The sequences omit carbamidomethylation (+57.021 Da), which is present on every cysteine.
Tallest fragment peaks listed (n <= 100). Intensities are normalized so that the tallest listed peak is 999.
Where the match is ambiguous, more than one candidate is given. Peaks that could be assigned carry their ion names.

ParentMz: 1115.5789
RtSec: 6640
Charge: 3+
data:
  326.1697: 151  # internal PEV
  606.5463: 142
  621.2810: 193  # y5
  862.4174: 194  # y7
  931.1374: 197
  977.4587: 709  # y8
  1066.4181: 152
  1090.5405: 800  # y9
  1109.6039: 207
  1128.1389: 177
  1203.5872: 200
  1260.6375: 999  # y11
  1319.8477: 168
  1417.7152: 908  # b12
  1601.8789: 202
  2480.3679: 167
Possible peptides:
  SYRPAQVTWSQLPEVVELGILDQLSTEER at M+1: possible, 60%
Observed mass: 3343.715 Da (M+1 peak)

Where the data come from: The sample originates from Homo sapiens. The sample: material: lung tissue; clinical group: lung adenocarcinoma tumor; method: nanoLC-MS/MS, Q Exactive Plus, data-dependent, label-free. Enzymatic digestion was performed using trypsin. Fragment ions were generated by HCD.